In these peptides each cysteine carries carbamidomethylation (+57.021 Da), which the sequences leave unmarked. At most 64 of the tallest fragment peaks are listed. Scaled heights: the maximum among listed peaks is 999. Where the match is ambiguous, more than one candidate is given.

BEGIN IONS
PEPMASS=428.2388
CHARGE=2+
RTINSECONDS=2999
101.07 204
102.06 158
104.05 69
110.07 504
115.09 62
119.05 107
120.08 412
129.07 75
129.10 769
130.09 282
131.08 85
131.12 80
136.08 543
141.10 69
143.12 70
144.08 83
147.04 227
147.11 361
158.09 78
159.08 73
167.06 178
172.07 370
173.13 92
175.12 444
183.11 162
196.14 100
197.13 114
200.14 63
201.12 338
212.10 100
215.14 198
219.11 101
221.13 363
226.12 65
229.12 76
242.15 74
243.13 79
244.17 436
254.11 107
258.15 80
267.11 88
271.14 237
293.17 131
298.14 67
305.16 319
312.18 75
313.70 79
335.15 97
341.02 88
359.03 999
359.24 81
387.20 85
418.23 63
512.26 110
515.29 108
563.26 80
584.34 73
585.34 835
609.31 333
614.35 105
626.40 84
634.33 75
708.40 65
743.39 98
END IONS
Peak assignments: 175.12 (y1) | 359.24 (y3) | 585.34 (y5) | 293.17 (y5^2) | 172.07 (b2) | 271.14 (b3) | 158.09 (y1-NH3) | 254.11 (b3-NH3) | 144.08 (a2) | 102.06 (Imm-E)
First choice: NGVPEALR, high, 90%
Error: +2.4 ppm
Share of listed intensity explained: 21%
Bonds covered: 4 of 7
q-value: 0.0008
Source protein: Rab GTPase-activating protein 1 (RABGAP1, Q9Y3P9)
Order not shown by the fragments: N1-G2, P4-E5, A6-L7

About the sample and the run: Sample organism: Homo sapiens. The enzyme used for digestion was trypsin. Instrument: Q Exactive HF; fragmentation: HCD.